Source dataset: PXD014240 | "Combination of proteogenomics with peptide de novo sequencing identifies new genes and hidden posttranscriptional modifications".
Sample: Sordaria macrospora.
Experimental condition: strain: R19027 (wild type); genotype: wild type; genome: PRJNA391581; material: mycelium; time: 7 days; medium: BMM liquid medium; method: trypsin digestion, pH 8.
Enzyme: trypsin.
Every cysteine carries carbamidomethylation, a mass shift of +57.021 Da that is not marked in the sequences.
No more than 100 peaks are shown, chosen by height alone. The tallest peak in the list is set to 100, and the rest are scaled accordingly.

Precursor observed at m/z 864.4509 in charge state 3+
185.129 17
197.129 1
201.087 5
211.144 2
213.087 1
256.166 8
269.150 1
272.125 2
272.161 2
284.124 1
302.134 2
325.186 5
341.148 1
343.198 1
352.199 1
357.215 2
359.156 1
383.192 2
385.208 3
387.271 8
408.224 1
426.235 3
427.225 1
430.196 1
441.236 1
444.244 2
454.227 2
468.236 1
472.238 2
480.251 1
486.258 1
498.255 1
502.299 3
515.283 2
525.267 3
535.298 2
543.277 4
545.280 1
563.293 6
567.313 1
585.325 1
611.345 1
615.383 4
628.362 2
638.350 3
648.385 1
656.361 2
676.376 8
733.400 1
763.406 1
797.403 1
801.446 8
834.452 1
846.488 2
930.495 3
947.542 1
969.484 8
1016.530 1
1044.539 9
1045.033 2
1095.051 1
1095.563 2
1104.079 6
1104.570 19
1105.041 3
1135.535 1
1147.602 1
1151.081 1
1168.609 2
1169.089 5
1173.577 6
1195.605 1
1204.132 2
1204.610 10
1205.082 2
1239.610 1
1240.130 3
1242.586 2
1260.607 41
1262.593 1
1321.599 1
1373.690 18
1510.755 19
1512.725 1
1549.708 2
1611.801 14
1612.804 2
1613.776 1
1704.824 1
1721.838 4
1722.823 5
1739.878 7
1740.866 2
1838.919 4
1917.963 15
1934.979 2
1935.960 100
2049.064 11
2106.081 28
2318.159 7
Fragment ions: 1935.960 y17+, 1260.607 y11+, 2106.081 y19+, 1510.755 y13+, 1373.690 y12+, 185.129 b2+, 1917.963 y17-H2O+, 1611.801 y14+, 2049.064 y18+, 1044.539 y9+, 801.446 y7+, 676.376 PVQTHI internal, 256.166 b3+, 387.271 y3+, 2318.159 b22+, 1104.079 y20++, 563.293 PVQTH internal, 1173.577 y10+, 325.186 PVQ internal, 201.087 AE internal, 1721.838 y15-H2O+, 543.277 b6+, 615.383 y5+, 1838.919 y16+, 930.495 y8+, 426.235 PVQT internal, 525.267 b6-H2O+, 638.350 b7-H2O+, 385.208 b4+, 502.299 y4+, 302.134 AET internal, 1095.563 y20-NH3++, 357.215 a4+, 1612.804 y14+ isotope, 656.361 b7+, 272.125 AAE internal, 515.283 a6+, 272.161 TGL internal, 1242.586 y11-H2O+, 211.144 LP internal, 197.129 PV internal, 1195.605 y22-NH3++, 284.124 AET-H2O internal, 352.199 THI internal, 1016.530 y18-NH3++, 359.156 AETG internal, 486.258 b5+, 797.403 y14-H2O++
First choice: LAAETGLPVQTHISENEGEIDLVR
Certainty: very strong
Mods: none; Formula: C111H183N31O40; Monoisotopic mass: 2590.3239 Da; Mass error: +2.7 ppm; Share of listed intensity explained: 77%; Taxon: Sordaria macrospora; Measured neutral mass: 2590.331 Da; Residues whose order the peaks leave open: L1-A2, V9-Q10, G18-E19, V23-R24